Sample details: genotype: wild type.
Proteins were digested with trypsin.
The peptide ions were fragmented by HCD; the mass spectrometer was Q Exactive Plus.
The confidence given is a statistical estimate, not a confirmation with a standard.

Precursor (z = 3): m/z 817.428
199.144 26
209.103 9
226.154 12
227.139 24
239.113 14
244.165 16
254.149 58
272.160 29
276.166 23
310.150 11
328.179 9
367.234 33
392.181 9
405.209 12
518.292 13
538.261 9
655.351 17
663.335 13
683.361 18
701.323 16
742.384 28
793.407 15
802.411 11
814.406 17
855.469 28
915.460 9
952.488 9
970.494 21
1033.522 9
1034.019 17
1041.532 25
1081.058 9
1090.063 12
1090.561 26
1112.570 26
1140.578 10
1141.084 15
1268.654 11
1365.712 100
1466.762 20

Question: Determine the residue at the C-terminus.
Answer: Arginine, written R.

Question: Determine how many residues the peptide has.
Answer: 22 residues in total.

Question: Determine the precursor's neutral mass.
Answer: Neutral mass = 3 × (m/z − 1.00728) = 2449.262 Da.

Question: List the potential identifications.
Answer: [Carbamidomethyl]-LTLYDIAHTPGVAADLSHIETR, fairly confident

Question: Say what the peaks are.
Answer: 209.103 (internal AH), 239.113 (internal HT), 244.165 (a2), 254.149 (b2-H2O), 272.160 (b2), 276.166 (y2), 310.150 (internal AHT), 328.179 (y5²⁺), 367.234 (b3-H2O), 392.181 (internal LYD), 405.209 (y3), 518.292 (y4), 655.351 (y5), 663.335 (b5), 683.361 (y13²⁺), 742.384 (y6), 793.407 (y15-H2O²⁺), 802.411 (y15²⁺), 855.469 (y7), 952.488 (y8-H2O), 970.494 (y8), 1033.522 (y19²⁺), 1034.019 (y19²⁺ M+1), 1041.532 (y9), 1081.058 (y20-H2O²⁺), 1090.063 (y20²⁺), 1090.561 (y20²⁺ M+1), 1112.570 (y10), 1140.578 (y21²⁺), 1141.084 (y21²⁺ M+1), 1268.654 (y12), 1365.712 (y13), 1466.762 (y14)

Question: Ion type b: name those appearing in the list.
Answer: b2 and b5.

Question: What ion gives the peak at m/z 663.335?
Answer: The signal at m/z 663.335 corresponds to b5, namely the first 5 residues (LTLYD), charge 1+.

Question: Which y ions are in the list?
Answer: y2, y3, y4, y5, y6, y7, y8, y9, y10, y12, y13, y14, y15, y19, y20 and y21.

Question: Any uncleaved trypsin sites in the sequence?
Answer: None present.